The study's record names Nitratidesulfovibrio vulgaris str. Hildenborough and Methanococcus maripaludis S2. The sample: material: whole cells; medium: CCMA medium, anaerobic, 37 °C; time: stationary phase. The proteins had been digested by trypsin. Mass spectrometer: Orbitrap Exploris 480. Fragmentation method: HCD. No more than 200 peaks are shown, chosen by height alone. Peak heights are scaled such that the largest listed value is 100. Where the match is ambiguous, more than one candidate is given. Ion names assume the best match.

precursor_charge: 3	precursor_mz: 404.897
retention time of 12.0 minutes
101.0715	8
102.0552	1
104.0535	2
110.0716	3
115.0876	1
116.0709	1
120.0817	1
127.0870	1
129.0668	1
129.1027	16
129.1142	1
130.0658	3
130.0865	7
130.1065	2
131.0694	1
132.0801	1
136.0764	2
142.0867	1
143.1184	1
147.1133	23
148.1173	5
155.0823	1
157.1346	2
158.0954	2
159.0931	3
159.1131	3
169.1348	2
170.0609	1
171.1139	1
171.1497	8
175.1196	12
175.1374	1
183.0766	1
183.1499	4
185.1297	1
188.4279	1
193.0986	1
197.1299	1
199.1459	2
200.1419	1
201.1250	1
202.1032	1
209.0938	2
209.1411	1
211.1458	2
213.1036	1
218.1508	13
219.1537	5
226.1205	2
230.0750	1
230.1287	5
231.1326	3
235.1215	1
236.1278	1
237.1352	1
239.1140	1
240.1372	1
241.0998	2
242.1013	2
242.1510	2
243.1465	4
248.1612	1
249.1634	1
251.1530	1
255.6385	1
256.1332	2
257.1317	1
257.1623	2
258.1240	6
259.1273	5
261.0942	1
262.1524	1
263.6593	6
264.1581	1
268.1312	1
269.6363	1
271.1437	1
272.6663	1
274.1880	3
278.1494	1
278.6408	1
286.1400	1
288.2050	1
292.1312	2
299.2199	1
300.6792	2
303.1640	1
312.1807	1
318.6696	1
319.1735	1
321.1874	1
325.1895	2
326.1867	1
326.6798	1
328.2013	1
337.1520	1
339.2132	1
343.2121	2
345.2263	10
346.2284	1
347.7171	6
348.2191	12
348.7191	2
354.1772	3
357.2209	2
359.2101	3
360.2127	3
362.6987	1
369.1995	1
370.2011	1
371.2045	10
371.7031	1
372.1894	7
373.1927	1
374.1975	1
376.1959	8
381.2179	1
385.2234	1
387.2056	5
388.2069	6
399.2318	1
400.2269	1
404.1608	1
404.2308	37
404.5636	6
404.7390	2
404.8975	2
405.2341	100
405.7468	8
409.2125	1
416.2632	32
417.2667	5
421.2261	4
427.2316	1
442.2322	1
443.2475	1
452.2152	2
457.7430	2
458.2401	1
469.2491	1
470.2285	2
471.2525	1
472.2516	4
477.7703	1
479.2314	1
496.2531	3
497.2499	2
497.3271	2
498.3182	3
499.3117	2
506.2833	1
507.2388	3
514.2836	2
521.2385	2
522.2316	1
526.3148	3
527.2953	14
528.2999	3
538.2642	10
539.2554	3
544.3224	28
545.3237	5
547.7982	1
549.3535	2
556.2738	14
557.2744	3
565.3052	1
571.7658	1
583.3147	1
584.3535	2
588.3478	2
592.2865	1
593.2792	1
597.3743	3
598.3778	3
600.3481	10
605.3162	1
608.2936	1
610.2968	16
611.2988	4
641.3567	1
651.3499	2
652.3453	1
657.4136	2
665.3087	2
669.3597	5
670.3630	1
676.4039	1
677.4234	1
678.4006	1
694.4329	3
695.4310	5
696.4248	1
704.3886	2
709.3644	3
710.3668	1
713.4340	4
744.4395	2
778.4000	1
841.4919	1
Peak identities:
  101.07 Imm-Q
  102.06 Imm-E
  129.11 Imm-R
  158.10 y_1-NH3
  175.12 y_1
  226.12 b_2-NH3
  235.12 b_4++
  242.15 int AAV
  243.15 b_2
  257.16 y_2-NH3
  269.64 b_5-H2O++
  271.14 int QAA
  272.67 y_5++
  274.19 y_2
  278.64 b_5++
  328.20 y_3-NH3
  345.23 y_3
  346.23 y_3 iso1
  354.18 b_3-H2O
  372.19 b_3
  373.19 b_3 iso1
  404.90 parent+++
  416.26 y_4
  417.27 y_4 iso1
  442.23 int KEPS
  452.22 b_4-NH3
  527.30 y_5-NH3
  528.30 y_5-NH3 iso1
  538.26 b_5-H2O
  544.32 y_5
  545.32 y_5 iso1
  556.27 b_5
  557.27 b_5 iso1
  651.35 b_6-H2O
  657.41 y_6
  669.36 b_6
  670.36 b_6 iso1
  744.44 y_7
  841.49 y_8
Peptide call: NKEPSIQAAVR (0.99)
Modified residues: none
Elemental formula: C51H89N17O17
Calculated monoisotopic mass: 1211.6622 Da
Intensity explained: 27%
Bonds covered: 9 of 10
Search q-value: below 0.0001
Species: Methanococcus maripaludis
Measured neutral mass: 1211.669 Da
Order not shown by the fragments: N1-K2